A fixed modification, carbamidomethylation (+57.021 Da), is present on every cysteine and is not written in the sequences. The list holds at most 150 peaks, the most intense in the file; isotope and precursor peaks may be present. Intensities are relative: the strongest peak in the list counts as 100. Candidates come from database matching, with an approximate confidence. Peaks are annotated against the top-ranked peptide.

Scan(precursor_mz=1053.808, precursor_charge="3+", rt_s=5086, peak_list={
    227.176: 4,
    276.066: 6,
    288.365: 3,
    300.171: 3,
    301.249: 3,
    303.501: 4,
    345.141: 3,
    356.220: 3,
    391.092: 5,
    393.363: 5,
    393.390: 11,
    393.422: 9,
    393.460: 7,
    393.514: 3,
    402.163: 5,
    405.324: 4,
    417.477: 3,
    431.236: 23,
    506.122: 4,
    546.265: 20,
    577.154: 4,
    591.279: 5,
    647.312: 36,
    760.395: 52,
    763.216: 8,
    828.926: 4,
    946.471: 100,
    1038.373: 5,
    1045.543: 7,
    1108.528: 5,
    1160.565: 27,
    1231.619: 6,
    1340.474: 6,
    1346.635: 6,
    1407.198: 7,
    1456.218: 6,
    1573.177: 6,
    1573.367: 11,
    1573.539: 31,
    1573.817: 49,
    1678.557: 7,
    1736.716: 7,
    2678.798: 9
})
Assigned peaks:
m/z 946.471: y7
m/z 760.395: y6
m/z 647.312: y5
m/z 1160.565: y9
m/z 431.236: y3
m/z 546.265: y4
m/z 1045.543: y8
m/z 1736.716: y14
m/z 276.066: internal DC
m/z 1231.619: y10
m/z 1346.635: y11
m/z 391.092: internal DCD
m/z 1108.528: b9
m/z 227.176: b2
m/z 506.122: internal DCDD
m/z 356.220: b3
m/z 345.141: internal ESQ
m/z 300.171: internal WL
Putative IDs:
1. LIESQDFFQLMADCDDADVWLTDQQR	0.99
PTMs: only the fixed ones
Calculated mass: 3158.3961 Da
Share of listed intensity explained: 60%
Cleavages seen: 13 of 25
Protein match: Spectrin beta chain (A0A3Q0KNV9)
Organism: Schistosoma mansoni
Precursor neutral mass: 3158.402 Da
Residues the ladder does not order: S4-Q9, L10-A12, D13-D15, Q24-R26

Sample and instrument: Sample origin: Schistosoma mansoni. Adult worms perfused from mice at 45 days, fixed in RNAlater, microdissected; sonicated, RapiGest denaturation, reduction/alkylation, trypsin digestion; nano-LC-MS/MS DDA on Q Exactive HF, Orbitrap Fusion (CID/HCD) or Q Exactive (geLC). Conditions of this sample: material: esophageal fragment; time: adult, 45 days after mouse infection. The enzyme used for digestion was trypsin.